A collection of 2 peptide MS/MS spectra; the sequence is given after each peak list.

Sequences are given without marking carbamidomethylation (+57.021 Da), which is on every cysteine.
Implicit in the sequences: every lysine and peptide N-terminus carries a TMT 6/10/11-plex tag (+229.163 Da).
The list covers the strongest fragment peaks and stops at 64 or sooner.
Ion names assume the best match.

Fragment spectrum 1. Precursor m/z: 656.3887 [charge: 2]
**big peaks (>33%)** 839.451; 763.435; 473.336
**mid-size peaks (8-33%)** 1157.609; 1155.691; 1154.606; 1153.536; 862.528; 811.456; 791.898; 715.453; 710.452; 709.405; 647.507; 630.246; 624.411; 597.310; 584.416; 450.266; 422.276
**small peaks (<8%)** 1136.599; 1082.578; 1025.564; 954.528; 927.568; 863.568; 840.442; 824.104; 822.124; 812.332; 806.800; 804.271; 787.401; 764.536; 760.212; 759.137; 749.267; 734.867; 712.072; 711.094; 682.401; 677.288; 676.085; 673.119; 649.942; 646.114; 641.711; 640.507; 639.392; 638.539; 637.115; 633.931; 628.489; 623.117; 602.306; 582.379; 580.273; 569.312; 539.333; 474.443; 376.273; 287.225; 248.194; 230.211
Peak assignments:
376.273  y(1)
473.336  y(2)
715.453  y(4)
862.528  y(5)
1025.564  y(6)
450.266  b(2)
597.310  b(3)
839.451  b(5)
422.276  a(2)
569.312  a(3)
811.456  a(5)
840.442  b(5) isotope
Top candidate: GYFLEPK (high, 99%)
Modifications: only the fixed ones
Molecular formula: C58[13C]8H100N10[15N]2O15
Monoisotopic mass: 1310.7640 Da
Error: -0.9 ppm
Cleavages seen: 5 of 6
Protein match: Glycerophosphocholine phosphodiesterase GPCPD1 (GPCPD1, Q9NPB8)
Protein positions: 71-77
Measured neutral mass: 1310.763 Da

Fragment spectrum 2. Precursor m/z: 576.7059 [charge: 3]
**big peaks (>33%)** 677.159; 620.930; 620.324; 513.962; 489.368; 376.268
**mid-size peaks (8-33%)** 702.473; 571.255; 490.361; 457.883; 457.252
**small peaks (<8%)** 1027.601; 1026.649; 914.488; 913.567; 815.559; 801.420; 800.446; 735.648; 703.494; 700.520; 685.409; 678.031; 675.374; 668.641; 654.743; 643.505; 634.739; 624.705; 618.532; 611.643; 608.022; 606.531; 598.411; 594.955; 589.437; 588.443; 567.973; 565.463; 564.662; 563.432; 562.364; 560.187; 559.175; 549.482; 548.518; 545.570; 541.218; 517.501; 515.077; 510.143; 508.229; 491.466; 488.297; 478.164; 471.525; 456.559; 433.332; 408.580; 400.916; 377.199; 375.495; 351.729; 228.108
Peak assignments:
376.268  y(1)
489.368  y(2)
588.443  y(3)
702.473  y(4)
351.729  y(4)^2+
815.559  y(5)
800.446  b(5)
913.567  b(6)
1026.649  b(7)
589.437  y(3) isotope
Top candidate: TVLQELINVLK (high, 99%)
Modifications: only the fixed ones
Molecular formula: C74[13C]8H144N16[15N]2O21
Monoisotopic mass: 1727.0963 Da
Error: -0.2 ppm
Cleavages seen: 6 of 10
Protein match: Kinesin-like protein KIF11 (KIF11, P52732)
Protein positions: 619-629
Measured neutral mass: 1727.096 Da

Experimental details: The sample was prepared from Homo sapiens. Conditions of this sample: fraction: 18. The proteins underwent trypsin digestion. The mass spectrometer used was Orbitrap Fusion Lumos, with CID as the fragmentation method.